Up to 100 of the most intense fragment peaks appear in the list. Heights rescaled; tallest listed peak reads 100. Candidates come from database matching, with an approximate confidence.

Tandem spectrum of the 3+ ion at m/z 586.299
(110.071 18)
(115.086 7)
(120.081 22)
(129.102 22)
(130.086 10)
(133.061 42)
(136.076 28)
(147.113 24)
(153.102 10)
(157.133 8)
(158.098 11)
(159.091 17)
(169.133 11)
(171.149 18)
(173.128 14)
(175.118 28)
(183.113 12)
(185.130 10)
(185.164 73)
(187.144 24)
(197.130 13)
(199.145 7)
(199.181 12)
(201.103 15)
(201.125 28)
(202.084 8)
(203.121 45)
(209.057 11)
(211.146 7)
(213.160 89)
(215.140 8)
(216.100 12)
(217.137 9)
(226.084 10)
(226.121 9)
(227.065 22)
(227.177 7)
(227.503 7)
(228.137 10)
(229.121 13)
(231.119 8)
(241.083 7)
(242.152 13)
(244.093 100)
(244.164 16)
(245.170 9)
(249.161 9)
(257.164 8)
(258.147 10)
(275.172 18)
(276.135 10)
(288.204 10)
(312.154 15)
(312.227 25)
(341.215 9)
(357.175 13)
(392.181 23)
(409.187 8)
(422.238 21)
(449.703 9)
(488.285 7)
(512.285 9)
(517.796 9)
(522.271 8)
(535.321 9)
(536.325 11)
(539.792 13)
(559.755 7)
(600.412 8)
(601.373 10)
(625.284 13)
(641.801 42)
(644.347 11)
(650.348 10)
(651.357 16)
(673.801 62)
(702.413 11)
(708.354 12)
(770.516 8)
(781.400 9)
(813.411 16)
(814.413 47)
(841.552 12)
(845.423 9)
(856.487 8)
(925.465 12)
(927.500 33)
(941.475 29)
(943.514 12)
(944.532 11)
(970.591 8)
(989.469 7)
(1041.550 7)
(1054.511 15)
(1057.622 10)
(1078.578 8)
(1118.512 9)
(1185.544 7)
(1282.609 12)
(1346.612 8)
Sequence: VLVVPMEGSHWLSM[Oxidation]R
Match confidence: 0.99
Mods: oxidation on M14
Elemental formula: C78H125N21O21S2
Monoisotopic mass: 1755.8800 Da
Share of listed intensity explained: 29%
Bonds covered: 11 of 14
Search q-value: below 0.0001
Protein match: glucuronosyltransferase (UGT1A6, A0AAA9T4Q6)
Position in protein: 51-65
Taxon: Bos taurus
Peaks accounted for:
H immonium 110.071
W immonium 159.091
y1 175.118
a2 185.164
b2 213.160
b3 312.227
y3 409.187
y4 522.271
y9++ 559.755
y10++ 625.284
y11-CH4SO++ 641.801
y11++ 673.801
y5 708.354
y6 845.423
y8-CH4SO 925.465
y8 989.469
y9-CH4SO 1054.511
y9 1118.512
y10-CH4SO 1185.544
y11-CH4SO 1282.609
y11 1346.612

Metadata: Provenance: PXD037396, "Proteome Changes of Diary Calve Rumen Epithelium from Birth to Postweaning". The sample comes from Bos taurus. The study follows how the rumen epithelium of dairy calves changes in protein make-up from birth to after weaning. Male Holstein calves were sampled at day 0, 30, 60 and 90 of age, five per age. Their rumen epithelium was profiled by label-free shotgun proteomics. The sample: strain: Holstein; material: rumen epithelium. The digestion used trypsin. Data were collected with HCD fragmentation on Q Exactive HF.